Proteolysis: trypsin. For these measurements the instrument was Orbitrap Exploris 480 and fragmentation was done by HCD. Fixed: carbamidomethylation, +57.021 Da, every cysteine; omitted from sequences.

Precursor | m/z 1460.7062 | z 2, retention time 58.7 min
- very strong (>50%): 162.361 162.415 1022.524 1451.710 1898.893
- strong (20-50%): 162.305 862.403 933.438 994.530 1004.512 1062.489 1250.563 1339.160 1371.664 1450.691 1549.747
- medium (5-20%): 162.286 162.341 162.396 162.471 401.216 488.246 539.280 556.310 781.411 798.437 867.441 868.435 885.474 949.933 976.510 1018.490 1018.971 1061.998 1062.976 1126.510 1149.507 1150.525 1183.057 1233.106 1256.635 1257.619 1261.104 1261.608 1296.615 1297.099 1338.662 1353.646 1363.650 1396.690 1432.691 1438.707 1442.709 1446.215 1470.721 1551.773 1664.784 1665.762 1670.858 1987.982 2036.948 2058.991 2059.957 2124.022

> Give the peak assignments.
y3 +RPE	401.216
y4 +S	488.246
y7 +PNY	862.403
y8 +A	933.438
y9 +E	1062.489
y10 +S	1149.507
y11 +T	1250.563
y12 +I	1363.650
y13 +S	1450.691
y14 +V	1549.747
y15 +D	1664.784
y17 +PH	1898.893
y17++	949.933
y18++ +H	1018.490
y19++ +S	1061.998
y20++ +E	1126.510
y21++ +L	1183.057
y23++ +GV	1261.104
y24++ +A	1296.615
y25++ +N	1353.646
b6	556.310
b8 +LE	798.437
b9 +S	885.474
b10 +H	1022.524
b12 +PH	1256.635
b13 +D	1371.664
b14 +V	1470.721
b16 +SI	1670.858
b19 +TSE	1987.982
b20 +A	2058.991
b25++	1338.662
y13-H2O	1432.691
b6-NH3	539.280
b8-NH3	781.411
b9-H2O	867.441
b9-NH3	868.435
b10-H2O	1004.512
a10	994.530
p-H2O++	1451.710
y23++ 13C	1261.608
b25++ 13C	1339.160

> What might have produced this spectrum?
ITNAGVLESHPHDVSITSEAPNYSRPE
Est. probability: 99%
Close rivals: none

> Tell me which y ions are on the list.
y3, y4, y7, y8, y9, y10, y11, y12, y13, y14, y15, y17, y18, y19, y20, y21, y23, y24 and y25.